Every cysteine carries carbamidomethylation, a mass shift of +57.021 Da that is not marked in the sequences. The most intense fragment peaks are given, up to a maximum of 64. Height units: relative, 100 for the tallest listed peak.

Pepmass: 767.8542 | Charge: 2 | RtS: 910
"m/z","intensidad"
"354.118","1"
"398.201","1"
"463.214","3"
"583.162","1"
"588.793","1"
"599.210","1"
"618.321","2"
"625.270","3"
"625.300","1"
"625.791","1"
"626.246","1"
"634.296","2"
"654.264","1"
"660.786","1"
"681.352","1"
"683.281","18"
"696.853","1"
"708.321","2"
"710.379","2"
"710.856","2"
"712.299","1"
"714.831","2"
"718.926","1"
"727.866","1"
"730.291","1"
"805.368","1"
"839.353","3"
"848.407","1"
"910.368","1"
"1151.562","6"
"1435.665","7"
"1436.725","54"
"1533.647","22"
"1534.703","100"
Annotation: b11-NH3 2+ = 588.793, y10 2+ = 625.270, y11 2+ = 660.786, y12-H2O 2+ = 708.321, y6 = 839.353, y7 = 910.368, y10-H3PO4 = 1151.562, p = 1534.703
Proposed sequence: TIAPQNAPRDES[Phospho]R [probable, 90%]
Modified residues: phosphorylation on S12
Cleavages seen: 4 of 12
Source protein: Bcl-2-associated transcription factor 1 (BCLAF1, Q9NYF8)
Organism: Homo sapiens
Precursor neutral mass: 1533.694 Da

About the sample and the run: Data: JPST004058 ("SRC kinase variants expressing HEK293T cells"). The sample material stems from Homo sapiens. Digestion was done with trypsin.